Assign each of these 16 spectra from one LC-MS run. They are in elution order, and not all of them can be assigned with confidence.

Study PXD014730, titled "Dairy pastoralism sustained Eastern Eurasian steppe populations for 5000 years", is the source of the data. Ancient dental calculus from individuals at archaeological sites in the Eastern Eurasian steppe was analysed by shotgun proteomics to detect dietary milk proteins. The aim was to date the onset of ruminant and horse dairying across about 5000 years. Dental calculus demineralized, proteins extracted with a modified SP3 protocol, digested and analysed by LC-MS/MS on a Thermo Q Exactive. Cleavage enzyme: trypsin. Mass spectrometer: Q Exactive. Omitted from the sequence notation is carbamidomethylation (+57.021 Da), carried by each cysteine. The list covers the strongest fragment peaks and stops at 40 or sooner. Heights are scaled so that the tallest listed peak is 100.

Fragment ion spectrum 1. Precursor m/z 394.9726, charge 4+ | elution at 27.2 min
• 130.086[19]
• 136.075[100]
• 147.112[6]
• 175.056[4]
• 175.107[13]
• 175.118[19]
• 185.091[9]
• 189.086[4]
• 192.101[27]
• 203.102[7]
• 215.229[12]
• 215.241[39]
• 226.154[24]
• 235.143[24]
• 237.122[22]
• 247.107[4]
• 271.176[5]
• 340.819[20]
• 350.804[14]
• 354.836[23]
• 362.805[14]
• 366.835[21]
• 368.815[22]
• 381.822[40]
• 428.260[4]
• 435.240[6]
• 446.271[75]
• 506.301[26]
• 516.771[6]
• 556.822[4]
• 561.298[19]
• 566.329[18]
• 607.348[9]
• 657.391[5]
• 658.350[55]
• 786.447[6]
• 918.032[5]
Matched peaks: 136.075 Y immonium; 175.107 internal TT-CO; 175.118 y1+; 185.091 internal TT-H2O; 203.102 internal TT; 226.154 internal PK; 235.143 a2+; 271.176 y2-NH3+; 428.260 y4-H2O+; 446.271 y4+; 506.301 y9++; 556.822 y10++; 561.298 y5+; 566.329 internal PKKPN(deam); 607.348 y11++; 658.350 y6+; 786.447 y7+
Candidate sequences:
1. VYTTTPKKPN(deam)SALR (very strong)
Chemical formula: C70H117N19O22
Cleavages seen: 8 of 13
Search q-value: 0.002

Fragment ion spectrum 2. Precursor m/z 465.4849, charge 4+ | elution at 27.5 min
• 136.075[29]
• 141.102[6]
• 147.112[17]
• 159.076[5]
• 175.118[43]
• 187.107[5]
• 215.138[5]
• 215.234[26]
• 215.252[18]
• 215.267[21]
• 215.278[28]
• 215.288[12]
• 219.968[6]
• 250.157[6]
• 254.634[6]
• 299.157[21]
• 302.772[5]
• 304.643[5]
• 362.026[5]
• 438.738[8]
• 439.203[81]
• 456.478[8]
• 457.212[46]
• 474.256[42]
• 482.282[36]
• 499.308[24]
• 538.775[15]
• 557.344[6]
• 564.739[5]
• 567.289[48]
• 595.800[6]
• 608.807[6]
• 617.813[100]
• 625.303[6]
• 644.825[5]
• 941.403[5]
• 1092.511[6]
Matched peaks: 159.076 a2+; 175.118 y1+; 215.138 internal TI; 250.157 y4++; 304.643 b6-NH3++; 438.738 y7++; 439.203 b4-H2O+; 457.212 b4+; 474.256 y8++; 482.282 y4-NH3+; 499.308 y4+; 538.775 y9++; 564.739 b11-H2O++; 567.289 y10++; 608.807 y11-H2O++; 617.813 y11++; 625.303 b6+
Candidate sequences:
1. EGRNPATGEAM(diox)TIPARR (strong)
Chemical formula: C74H127N27O27S
Cleavages seen: 8 of 16
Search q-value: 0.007

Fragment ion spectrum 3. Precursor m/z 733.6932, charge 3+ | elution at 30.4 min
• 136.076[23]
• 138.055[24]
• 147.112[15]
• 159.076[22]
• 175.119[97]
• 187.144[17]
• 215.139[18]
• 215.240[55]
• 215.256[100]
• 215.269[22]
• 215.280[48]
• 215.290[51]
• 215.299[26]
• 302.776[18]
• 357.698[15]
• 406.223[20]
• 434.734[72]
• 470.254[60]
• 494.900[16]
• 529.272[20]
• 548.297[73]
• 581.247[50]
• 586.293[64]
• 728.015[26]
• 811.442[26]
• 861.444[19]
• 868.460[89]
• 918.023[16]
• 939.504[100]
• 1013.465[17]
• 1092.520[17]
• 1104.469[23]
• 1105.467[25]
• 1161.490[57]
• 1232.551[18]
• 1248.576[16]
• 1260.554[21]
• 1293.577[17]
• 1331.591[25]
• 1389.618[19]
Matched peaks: 159.076 a2+; 175.119 y1+; 434.734 b8++; 470.254 b9++; 548.297 b11++; 581.247 y10++; 728.015 precursor-NH3+++; 868.460 b8+; 939.504 b9+; 1104.469 y9+; 1105.467 y9+ isotope; 1161.490 y10+; 1260.554 y11+; 1331.591 y12+
Candidate sequences:
1. ADRLIAPMAVGEECPTTPN(deam)R (moderate)

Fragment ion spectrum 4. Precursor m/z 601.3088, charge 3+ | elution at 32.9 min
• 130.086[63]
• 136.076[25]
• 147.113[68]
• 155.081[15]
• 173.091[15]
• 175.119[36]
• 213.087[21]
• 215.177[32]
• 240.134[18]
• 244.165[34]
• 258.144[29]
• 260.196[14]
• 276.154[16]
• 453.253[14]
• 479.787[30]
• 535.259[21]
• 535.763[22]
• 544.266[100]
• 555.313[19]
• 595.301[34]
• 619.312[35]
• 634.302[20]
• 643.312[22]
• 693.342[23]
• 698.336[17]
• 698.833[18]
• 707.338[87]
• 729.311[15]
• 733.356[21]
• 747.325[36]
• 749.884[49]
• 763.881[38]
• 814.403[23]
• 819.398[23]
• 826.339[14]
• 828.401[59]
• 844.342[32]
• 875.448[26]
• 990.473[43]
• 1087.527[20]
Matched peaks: 130.086 y1-NH3+; 147.113 y1+; 173.091 a2+; 258.144 y2-H2O+; 276.154 y2+; 479.787 y8++; 595.301 precursor-H2O+++; 634.302 b11-H2O++; 643.312 b11++; 698.336 b12-H2O++; 698.833 b12-H2O++ isotope; 707.338 b12++; 729.311 b6+; 763.881 b13++; 819.398 b14-H2O++; 826.339 b7-H2O+; 828.401 b14++; 844.342 b7+
Candidate sequences:
1. EAEDQRN(deam)RTLAQLEK (weak)

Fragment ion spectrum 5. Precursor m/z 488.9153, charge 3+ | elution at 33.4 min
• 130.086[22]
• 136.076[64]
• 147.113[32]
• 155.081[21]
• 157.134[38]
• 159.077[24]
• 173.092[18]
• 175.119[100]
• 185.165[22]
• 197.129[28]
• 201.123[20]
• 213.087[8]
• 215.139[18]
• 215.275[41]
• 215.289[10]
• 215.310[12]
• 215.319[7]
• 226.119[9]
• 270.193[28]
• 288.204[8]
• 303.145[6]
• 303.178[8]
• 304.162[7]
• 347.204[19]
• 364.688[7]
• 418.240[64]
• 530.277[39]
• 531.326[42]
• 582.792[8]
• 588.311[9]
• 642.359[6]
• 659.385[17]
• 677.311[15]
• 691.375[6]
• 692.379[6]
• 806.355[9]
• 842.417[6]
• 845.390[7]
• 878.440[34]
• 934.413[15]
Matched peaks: 155.081 internal AT-H2O; 173.092 internal AT; 175.119 y1+; 270.193 b2+; 347.204 y3+; 418.240 y4+; 530.277 b4+; 531.326 y5+; 642.359 y6-NH3+; 659.385 y6+; 677.311 b5+; 806.355 b6+; 934.413 b7+
Candidate sequences:
1. RLPM(diox)M(ox)EQIAATR (strong)
Chemical formula: C59H105N19O20S2
Cleavages seen: 8 of 11
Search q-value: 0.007

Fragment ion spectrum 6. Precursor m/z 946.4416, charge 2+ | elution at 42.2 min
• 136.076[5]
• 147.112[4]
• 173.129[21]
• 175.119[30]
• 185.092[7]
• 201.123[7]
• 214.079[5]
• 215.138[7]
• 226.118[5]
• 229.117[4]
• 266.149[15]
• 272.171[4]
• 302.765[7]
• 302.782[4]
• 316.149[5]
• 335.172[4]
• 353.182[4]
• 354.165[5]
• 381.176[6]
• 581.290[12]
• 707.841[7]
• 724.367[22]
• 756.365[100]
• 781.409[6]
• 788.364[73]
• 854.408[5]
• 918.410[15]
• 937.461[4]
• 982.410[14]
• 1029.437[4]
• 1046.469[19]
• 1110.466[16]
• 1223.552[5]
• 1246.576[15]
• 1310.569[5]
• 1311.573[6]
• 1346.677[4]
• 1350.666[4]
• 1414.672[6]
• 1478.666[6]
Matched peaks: 173.129 a2+; 175.119 y1+; 201.123 b2+; 229.117 internal ID; 266.149 internal PPA; 316.149 b3+; 353.182 internal PPAS; 381.176 internal DPPA; 581.290 b6+; 756.365 y14-CH4SO++; 781.409 b8+; 788.364 y14++; 918.410 y8-CH4SO+; 982.410 y8+; 1046.469 y9-CH4SO+; 1110.466 y9+; 1223.552 y10+; 1246.576 y11-CH4SO+; 1310.569 y11+; 1311.573 b13-H2O+; 1414.672 y13-CH4SO+; 1478.666 y13+
Candidate sequences:
1. SIDPPASIQGSM(ox)EQQMR at M+1 (moderate)
2. SIDPPASIQGSMEQQM(ox)R at M+1 (very weak)

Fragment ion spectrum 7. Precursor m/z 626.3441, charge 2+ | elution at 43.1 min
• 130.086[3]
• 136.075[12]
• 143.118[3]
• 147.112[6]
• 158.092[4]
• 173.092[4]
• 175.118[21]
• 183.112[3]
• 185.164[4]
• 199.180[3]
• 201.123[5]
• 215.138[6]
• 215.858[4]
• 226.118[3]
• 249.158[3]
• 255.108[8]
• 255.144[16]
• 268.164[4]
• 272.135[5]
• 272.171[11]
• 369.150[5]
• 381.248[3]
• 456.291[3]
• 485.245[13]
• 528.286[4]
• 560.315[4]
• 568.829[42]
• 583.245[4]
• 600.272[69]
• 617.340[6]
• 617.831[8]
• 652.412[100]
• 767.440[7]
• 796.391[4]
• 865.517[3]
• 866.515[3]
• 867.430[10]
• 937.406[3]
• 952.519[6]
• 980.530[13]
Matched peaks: 158.092 y1-NH3+; 175.118 y1+; 255.108 b2-NH3+; 255.144 y2-NH3+; 268.164 internal PVA; 272.135 b2+; 272.171 y2+; 369.150 b3-NH3+; 381.248 internal PVAL; 456.291 y4+; 485.245 b4+; 560.315 y10-NH3++; 568.829 y10++; 583.245 b5-NH3+; 600.272 b5+; 617.340 precursor-H2O++; 617.831 precursor-NH3++; 652.412 y6+; 767.440 y7+; 796.391 b7+; 866.515 y8+; 867.430 b8+
Candidate sequences:
1. N(deam)RNVN(deam)PVALPR (very strong)
Chemical formula: C53H90N18O17
Cleavages seen: 9 of 10
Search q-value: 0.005

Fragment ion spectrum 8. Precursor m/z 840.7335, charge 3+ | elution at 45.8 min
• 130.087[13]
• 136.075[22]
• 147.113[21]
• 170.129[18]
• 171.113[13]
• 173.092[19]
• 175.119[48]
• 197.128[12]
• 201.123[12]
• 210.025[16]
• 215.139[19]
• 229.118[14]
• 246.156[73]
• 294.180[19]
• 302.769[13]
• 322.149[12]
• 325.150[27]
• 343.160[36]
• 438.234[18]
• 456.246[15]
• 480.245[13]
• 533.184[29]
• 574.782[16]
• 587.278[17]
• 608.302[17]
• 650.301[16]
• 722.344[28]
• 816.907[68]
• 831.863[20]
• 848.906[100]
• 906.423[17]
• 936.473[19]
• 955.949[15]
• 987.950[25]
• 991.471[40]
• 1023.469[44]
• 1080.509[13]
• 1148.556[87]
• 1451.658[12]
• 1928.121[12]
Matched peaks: 136.075 Y immonium; 173.092 b2+; 175.119 y1+; 246.156 y2+; 343.160 b4-H2O+; 456.246 b5-H2O+; 587.278 y5+; 816.907 y15-CH4SO++; 848.906 y15++; 906.423 y16++; 955.949 y17-CH4SO++; 987.950 y17++; 991.471 y18-CH4SO++; 1023.469 y18++
Candidate sequences:
1. ATSTIAYDPNARPQLM(ox)GEPEDAR at M+1 (moderate)

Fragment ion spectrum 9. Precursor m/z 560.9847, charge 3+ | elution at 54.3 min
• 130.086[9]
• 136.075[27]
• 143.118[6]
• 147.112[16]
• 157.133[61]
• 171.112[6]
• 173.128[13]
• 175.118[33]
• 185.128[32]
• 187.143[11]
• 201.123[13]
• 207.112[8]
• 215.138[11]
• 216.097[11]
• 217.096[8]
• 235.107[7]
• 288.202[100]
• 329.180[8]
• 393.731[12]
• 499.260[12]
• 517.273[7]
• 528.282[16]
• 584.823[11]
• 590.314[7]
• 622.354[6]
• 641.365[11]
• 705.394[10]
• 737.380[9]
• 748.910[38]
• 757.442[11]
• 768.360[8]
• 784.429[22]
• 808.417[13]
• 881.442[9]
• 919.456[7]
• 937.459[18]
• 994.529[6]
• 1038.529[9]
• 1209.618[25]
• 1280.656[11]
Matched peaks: 143.118 internal LG-CO; 157.133 a2+; 171.112 internal LG; 175.118 y1+; 185.128 b2+; 216.097 internal ASG; 288.202 y2+; 329.180 b4+; 393.731 y6++; 499.260 internal DQRV; 528.282 y9++; 584.823 y10++; 641.365 y11++; 705.394 y13++; 748.910 y14++; 784.429 y15++; 1038.529 y9-NH3+
Candidate sequences:
1. IASGALLGPDQRVN(deam)LR (strong)
Chemical formula: C72H125N23O23
Cleavages seen: 10 of 15
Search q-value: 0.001

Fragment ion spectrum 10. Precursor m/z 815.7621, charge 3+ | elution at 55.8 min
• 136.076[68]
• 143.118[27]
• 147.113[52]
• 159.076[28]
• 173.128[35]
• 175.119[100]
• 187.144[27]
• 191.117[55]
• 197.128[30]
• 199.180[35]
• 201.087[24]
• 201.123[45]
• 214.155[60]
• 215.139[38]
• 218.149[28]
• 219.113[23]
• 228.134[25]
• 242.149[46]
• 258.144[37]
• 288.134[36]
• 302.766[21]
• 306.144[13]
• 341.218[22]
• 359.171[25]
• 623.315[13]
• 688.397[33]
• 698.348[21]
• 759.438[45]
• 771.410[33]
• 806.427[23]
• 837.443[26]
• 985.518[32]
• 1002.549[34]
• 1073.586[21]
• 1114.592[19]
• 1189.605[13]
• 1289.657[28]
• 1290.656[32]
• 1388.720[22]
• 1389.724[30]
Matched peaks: 147.113 y1+; 191.117 a2+; 219.113 b2+; 228.134 internal VAG; 258.144 y2-NH3+; 288.134 b3-H2O+; 306.144 b3+; 359.171 b4-H2O+; 688.397 y7+; 759.438 y8+; 985.518 y19++; 1073.586 y11+
Candidate sequences:
1. AFSAVTDRIPN(deam)AQTNVAGGISVQK (weak)
2. AFSAVTDRIPNAQ(deam)TNVAGGISVQK (very weak)

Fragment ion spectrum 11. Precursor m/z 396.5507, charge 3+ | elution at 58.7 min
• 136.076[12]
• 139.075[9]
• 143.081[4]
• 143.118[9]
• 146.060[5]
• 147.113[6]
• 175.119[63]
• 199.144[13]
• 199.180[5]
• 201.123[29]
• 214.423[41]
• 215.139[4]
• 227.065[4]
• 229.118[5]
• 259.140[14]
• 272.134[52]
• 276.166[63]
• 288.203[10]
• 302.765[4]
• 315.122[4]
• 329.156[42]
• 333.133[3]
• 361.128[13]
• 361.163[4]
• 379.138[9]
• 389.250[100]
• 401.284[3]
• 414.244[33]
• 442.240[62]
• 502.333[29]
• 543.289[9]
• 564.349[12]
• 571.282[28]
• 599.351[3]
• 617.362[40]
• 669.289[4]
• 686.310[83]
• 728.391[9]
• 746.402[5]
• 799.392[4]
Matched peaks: 175.119 y1+; 201.123 internal DL-CO; 215.139 internal LT; 229.118 internal DL; 259.140 y2-NH3+; 272.134 b2+; 276.166 y2+; 329.156 b3+; 389.250 y3+; 414.244 a4+; 442.240 b4+; 502.333 y4+; 543.289 a5+; 571.282 b5+; 599.351 y5-H2O+; 617.362 y5+; 686.310 b6+; 728.391 y6-H2O+; 746.402 y6+; 799.392 b7+
Candidate sequences:
1. RN(deam)GIEDLLTR (very strong)
Chemical formula: C49H86N16O18
Cleavages seen: 8 of 9
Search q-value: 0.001

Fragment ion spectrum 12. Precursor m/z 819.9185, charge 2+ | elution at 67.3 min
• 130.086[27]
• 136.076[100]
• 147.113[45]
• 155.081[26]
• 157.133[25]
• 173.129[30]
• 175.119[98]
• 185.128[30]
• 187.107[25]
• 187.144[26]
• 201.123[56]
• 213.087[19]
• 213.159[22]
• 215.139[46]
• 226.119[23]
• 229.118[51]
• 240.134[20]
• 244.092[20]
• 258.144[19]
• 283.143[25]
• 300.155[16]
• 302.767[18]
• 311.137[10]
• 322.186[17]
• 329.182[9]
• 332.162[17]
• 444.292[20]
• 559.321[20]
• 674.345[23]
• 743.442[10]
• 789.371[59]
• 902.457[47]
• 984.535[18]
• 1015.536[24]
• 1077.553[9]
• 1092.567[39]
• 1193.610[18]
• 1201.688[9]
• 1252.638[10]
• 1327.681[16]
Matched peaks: 136.076 Y immonium; 175.119 y1+; 226.119 internal GPA; 283.143 a2+; 311.137 b2+; 444.292 y4+; 559.321 y5+; 674.345 y6+; 789.371 y7+; 902.457 y8+; 1015.536 y9+; 1327.681 y13+
Candidate sequences:
1. YFSGPALIDDDVVAR at M+1 (very strong)
Chemical formula: C74H112N18O24
Cleavages seen: 8 of 14
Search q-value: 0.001

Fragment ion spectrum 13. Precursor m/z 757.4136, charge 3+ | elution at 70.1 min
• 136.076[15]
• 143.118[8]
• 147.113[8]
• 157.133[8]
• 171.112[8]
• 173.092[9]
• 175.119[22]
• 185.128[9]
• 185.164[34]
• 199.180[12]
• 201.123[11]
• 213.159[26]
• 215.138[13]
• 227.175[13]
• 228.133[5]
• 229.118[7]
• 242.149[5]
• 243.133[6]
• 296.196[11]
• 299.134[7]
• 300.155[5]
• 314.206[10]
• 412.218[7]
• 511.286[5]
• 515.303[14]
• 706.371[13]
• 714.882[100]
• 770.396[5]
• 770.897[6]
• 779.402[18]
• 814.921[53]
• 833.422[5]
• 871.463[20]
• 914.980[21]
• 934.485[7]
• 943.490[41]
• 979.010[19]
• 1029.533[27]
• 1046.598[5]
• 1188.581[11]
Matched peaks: nothing assigned
Candidate sequences: no peptide assigned

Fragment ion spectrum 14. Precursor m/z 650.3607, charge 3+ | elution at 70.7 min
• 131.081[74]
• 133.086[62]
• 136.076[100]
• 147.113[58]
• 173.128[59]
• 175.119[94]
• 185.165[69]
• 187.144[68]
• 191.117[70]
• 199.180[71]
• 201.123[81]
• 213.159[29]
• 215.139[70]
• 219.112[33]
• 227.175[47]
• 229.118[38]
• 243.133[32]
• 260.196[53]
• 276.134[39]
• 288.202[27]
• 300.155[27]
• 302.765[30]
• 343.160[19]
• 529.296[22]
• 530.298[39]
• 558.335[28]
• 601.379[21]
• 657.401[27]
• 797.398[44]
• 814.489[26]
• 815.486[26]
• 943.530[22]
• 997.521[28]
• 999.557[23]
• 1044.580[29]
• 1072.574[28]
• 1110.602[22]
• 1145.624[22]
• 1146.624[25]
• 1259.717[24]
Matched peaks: 175.119 y1+; 191.117 a2+; 219.112 b2+; 276.134 b3+; 343.160 internal EGGV; 601.379 y6+; 814.489 y9+; 815.486 y9+ isotope; 943.530 y10+; 1044.580 y11+; 1145.624 y12+; 1146.624 y12+ isotope
Candidate sequences:
1. AFGAELVLTTEGGVAGAVKR at M+3 (strong)
Chemical formula: C86H144N24O27
Cleavages seen: 8 of 19

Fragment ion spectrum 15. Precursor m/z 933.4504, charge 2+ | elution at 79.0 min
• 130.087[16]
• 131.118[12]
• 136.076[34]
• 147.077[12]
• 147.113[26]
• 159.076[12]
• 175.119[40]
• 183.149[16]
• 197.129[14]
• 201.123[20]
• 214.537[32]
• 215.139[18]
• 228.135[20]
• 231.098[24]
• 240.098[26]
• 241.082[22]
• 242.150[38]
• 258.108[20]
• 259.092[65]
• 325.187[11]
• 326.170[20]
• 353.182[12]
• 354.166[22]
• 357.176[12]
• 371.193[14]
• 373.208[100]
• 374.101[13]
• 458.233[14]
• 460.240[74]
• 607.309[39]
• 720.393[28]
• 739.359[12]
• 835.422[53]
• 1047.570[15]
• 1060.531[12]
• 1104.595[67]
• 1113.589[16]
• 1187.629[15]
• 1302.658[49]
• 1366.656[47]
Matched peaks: 130.087 y1-NH3+; 147.113 y1+; 240.098 b2-H2O+; 241.082 b2-NH3+; 242.150 internal QL; 258.108 b2+; 353.182 b3-H2O+; 354.166 b3-NH3+; 357.176 internal LQD; 371.193 b3+; 373.208 y3+; 460.240 y4+; 607.309 y5+; 720.393 y6+; 835.422 y7+; 1047.570 y9+; 1104.595 y10+; 1187.629 y11-CH4SO+; 1302.658 y12-CH4SO+; 1366.656 y12+
Candidate sequences:
1. EQLQDM(ox)GLVDLFSPEK at M+1 (moderate)
2. EQLQ(deam)DM(ox)GLVDLFSPEK (very weak)

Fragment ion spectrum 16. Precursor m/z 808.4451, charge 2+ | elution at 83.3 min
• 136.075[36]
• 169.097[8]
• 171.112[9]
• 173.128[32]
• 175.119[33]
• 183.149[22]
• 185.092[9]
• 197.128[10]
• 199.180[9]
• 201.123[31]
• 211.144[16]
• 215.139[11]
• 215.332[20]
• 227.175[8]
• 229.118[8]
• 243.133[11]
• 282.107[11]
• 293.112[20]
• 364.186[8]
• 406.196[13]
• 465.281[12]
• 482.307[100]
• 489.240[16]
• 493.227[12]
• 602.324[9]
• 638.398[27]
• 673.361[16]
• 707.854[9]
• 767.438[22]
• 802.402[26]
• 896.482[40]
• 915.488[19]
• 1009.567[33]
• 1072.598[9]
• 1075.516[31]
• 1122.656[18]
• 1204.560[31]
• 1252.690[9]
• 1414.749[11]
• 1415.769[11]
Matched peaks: 136.075 Y immonium; 173.128 a2+; 175.119 y1+; 183.149 internal PL-CO; 197.128 internal VP; 199.180 internal LL-CO; 201.123 b2+; 211.144 internal PL; 215.139 internal EL-CO; 227.175 internal LL; 243.133 internal EL; 293.112 internal YE; 364.186 b3+; 406.196 internal YEL; 465.281 y4-NH3+; 482.307 y4+; 493.227 b4+; 638.398 y6+; 767.438 y7+; 896.482 y8+; 1009.567 y9+; 1122.656 y10+; 1414.749 y12+
Candidate sequences:
1. TVYELLEEGVPPLR at M+1 (very strong)
Chemical formula: C74H119N17O23
Cleavages seen: 9 of 13
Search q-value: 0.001